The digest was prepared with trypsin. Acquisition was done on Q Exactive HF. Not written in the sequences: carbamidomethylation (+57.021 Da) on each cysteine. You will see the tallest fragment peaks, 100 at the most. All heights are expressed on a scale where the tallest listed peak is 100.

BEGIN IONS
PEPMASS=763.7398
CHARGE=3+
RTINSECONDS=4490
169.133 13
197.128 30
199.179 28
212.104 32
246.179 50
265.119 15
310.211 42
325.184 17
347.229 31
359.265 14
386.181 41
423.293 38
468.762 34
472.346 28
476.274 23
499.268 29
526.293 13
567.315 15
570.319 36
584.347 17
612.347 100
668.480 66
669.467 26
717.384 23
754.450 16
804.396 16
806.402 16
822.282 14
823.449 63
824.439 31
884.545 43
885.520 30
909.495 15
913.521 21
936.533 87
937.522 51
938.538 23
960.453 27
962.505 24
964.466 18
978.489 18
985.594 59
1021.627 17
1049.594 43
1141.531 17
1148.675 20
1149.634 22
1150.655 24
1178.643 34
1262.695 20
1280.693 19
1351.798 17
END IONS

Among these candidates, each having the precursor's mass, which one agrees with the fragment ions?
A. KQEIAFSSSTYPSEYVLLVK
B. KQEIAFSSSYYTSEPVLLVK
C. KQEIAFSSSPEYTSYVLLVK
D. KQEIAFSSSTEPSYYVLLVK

B, sequence KQEIAFSSSYYTSEPVLLVK. Series b and y, matched ions: 6 for A, 11 for B, 6 for C and 6 for D.

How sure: near certain
Explained peaks: 246.18 -> y2, 310.21 -> internal PVL, 359.27 -> y3, 423.29 -> internal PVLL, 472.35 -> y4, 570.32 -> b5, 668.48 -> y6, 717.38 -> b6, 884.55 -> y8, 978.49 -> b9, 985.59 -> y9, 1141.53 -> b10, 1148.68 -> y10
Probable co-eluting peptide: RNDLLPNLIETVK, 2+, precursor 762.94. Ions: 347.23 -> y3, 386.18 -> b3, 476.27 -> y4, 612.35 -> b5, 1178.64 -> b10